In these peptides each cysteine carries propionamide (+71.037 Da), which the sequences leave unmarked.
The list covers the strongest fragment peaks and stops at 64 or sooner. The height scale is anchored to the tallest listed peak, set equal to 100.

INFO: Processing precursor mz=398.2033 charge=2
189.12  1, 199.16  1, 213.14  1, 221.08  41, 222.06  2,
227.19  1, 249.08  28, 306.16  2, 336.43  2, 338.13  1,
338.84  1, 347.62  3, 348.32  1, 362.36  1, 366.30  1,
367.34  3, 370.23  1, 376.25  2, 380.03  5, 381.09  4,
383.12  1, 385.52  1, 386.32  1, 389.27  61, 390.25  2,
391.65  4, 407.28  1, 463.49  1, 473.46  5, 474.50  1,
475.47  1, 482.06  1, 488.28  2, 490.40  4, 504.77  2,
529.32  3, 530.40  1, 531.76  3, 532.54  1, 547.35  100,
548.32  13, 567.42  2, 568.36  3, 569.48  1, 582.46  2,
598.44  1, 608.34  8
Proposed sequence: TFGTVDR
Match confidence: high
Mods: none
Mass error: -0.3 ppm
Backbone bonds with an ion: 2 of 6
Measured neutral mass: 794.392 Da
Ions assigned:
  547.35 y5
  221.08 a2
  249.08 b2
  548.32 y5 iso1
  490.40 y4
  529.32 y5-H2O
  306.16 b3
  530.40 y5-H2O iso1

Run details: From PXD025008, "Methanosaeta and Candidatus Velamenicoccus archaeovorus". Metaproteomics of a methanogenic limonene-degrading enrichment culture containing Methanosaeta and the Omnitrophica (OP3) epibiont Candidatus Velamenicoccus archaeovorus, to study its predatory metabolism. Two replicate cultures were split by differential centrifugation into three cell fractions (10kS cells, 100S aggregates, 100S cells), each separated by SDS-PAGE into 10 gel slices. Conditions of this sample: run type: fraction series; organism: Methanosaeta and Candidatus Velamenicoccus archaeovorus (enrichment culture); material: cells; medium: methanogenic medium with limonene as carbon source; extract: 10 000 S pellet (10kS cells); fraction: gel slice 02. Protein digestion was performed with trypsin. Precursors were fragmented using CID; instrument: LTQ Orbitrap Velos. MS2 resolution: low (0.5 m/z tolerance).